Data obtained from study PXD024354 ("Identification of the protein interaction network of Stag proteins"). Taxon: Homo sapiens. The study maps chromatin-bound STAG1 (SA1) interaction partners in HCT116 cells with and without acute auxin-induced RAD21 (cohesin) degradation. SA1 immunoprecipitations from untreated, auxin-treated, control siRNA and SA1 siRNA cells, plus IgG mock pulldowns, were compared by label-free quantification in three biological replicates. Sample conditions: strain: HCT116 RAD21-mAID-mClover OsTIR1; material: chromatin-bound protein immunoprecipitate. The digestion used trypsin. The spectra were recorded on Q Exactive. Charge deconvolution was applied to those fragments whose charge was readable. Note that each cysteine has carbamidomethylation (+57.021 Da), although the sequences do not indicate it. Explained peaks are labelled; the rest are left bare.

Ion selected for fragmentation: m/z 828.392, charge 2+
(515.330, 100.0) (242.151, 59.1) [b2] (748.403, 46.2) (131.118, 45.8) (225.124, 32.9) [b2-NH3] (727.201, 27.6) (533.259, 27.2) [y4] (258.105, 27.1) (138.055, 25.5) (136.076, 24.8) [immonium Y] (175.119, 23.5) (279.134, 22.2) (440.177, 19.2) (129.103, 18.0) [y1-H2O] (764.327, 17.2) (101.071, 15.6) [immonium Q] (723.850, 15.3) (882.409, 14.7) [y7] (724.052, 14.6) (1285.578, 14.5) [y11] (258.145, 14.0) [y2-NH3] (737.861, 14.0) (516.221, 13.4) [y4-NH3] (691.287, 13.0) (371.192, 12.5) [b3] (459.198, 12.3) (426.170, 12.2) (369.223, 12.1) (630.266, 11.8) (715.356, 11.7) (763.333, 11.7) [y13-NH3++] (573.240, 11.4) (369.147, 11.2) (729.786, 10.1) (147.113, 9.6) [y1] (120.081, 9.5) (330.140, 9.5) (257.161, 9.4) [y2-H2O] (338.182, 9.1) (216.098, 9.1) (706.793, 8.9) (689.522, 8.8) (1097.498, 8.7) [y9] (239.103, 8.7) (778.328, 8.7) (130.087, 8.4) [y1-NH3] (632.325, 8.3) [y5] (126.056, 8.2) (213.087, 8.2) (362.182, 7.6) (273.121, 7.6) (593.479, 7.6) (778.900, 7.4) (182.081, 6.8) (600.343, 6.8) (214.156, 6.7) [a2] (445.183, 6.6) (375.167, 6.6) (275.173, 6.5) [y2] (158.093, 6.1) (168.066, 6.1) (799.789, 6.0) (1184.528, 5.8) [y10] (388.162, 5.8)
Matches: {"LQETSSQSYVEEQK": "99%"}
Calculated monoisotopic mass: 1654.7686 Da
Cleavages seen: 9 of 13
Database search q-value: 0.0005
Source protein: Protein KRI1 homolog (KRI1, Q8N9T8)
Stretches of unproven order: L1-Q2, S6-Q7, S8-Y9